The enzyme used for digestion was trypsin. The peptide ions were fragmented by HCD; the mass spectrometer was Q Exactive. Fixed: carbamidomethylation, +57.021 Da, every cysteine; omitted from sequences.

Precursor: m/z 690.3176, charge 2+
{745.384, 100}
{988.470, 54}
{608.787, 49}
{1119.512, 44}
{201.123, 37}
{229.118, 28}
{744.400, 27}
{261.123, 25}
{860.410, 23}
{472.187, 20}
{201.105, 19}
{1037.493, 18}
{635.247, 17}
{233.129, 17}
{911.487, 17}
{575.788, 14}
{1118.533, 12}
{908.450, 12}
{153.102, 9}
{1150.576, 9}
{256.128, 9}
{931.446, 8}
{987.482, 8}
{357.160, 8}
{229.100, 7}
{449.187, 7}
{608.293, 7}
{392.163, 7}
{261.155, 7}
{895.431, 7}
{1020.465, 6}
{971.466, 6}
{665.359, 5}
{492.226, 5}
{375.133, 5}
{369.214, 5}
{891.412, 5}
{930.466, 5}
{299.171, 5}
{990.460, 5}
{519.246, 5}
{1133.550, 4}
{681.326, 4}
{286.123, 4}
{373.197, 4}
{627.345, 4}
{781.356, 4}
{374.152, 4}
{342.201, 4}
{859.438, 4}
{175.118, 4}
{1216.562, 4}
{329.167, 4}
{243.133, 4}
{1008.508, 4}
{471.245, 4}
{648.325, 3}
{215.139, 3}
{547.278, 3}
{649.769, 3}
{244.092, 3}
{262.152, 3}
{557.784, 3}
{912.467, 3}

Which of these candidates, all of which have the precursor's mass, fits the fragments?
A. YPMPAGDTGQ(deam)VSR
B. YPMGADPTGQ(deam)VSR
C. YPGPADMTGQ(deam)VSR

B
b and y ions matched in the spectrum: 11 for A, 16 for B and 8 for C.

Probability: 95%
Annotated peaks: y1 (175.118) | y2 (262.152) | y5 (547.278) | y6 (648.325) | y7 (745.384) | y7 2+ (373.197) | y8 (860.410) | y9 (931.446) | y10 (988.470) | y11 (1119.512) | y12 (1216.562) | y12 2+ (608.787) | b2 (261.123) | b3 (392.163) | b4 (449.187) | b6 (635.247) | b3-H2O (374.152) | a2 (233.129) | internal PM-CO (201.105) | internal Q(deam)V-CO (201.123) | internal PM (229.100) | internal Q(deam)V (229.118) | internal GAD (244.092) | internal PTG (256.128) | internal PMG (286.123) | internal PMGA (357.160) | internal MGAD (375.133) | internal PMGAD (472.187)